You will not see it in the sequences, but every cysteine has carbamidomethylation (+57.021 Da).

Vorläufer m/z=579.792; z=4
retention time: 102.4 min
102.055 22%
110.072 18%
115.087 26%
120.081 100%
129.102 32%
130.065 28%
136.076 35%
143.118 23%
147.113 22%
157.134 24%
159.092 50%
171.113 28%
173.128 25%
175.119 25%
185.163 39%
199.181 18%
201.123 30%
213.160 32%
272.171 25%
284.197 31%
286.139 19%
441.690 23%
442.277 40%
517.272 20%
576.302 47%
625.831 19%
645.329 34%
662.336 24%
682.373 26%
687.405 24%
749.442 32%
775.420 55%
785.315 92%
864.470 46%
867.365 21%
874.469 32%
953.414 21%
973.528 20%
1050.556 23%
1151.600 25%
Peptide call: PSSHDFNPALVTWDGLHGLPR, probability 70%; alternatively SSPHDFNPALVTWDGLHGLPR, probability 15%; alternatively PSPHDFNSALVTWDGLHGLPR, probability 5%
The fragments do not clearly separate these candidates.
Neutral mass: 2315.139 Da
Annotated peaks, assuming the first: {"110.07": "imm. H", "120.08": "imm. F", "143.12": "internal-GL-CO", "159.09": "imm. W", "171.11": "internal-GL", "173.13": "internal-VT-CO", "175.12": "y1+", "185.16": "internal-LV-CO", "201.12": "internal-VT", "213.16": "internal-LV", "272.17": "y2+", "284.20": "internal-ALV", "286.14": "internal-DGL", "441.69": "b8++", "442.28": "y4+", "517.27": "y9-NH3++", "576.30": "y10++", "625.83": "y11++", "682.37": "y12++", "749.44": "y7+", "785.32": "b7+", "864.47": "y8+", "953.41": "b9+", "1050.56": "y9+", "1151.60": "y10+"}

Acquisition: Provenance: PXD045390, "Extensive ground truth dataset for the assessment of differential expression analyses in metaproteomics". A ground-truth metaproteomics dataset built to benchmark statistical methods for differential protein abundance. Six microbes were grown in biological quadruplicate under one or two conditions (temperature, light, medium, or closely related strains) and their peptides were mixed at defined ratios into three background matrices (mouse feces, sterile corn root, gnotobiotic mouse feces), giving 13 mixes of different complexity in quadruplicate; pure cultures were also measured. Proteolysis: trypsin. Note that the data were acquired on Orbitrap Exploris 480 with HCD fragmentation.